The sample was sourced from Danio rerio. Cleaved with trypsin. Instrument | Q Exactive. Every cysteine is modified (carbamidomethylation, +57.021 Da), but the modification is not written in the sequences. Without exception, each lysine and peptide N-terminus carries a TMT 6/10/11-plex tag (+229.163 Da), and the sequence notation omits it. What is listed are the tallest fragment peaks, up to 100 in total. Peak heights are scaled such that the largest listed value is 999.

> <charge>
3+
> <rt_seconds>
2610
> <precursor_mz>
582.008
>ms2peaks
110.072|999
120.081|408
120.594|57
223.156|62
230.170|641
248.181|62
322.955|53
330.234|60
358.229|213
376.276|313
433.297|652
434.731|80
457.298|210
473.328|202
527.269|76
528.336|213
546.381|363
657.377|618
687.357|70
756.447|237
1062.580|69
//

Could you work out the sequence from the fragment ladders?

The neutral mass is 1743.002 Da for the 3+ precursor at m/z 582.008.

Start at 19.018 (water plus a proton) and follow the y series from the C-terminus:
y1 376.276: +357.258 = K(+229.16)
y2 433.297: +57.021 = G
y3 546.381: +113.084 = L/I
Remaining mass between the last y ion and MH+: 1197.63 = an unassigned stretch

From the N-terminus, the b series, with one proton (1.007) as its origin:
b1 358.229: +357.222 = Q with the terminal +229.16
b2 457.298: +99.069 = V
b3 528.336: +71.038 = A
b4 657.377: +129.041 = E
b5 756.447: +99.070 = V

Given the precursor mass, the b ion at 756.447 and the y ion at 546.381 break bonds that are 442.19 apart: an unassigned stretch

These steps get as far as QVAEV{442.19}LGK, leaving the gaps open. Any L could be I.

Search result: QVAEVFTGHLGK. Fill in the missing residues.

Gap 442.19 -> FTGH (442.196)
Its calculated mass is 1743.008 Da, and the precursor gives 1743.002.

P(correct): 0.99
Peak labels:
110.072: Imm-H
120.081: Imm-F
230.170: whole tag
330.234: a1
358.229: b1
376.276: y1
433.297: y2
457.298: b2
528.336: b3
546.381: y3
657.377: b4
756.447: b5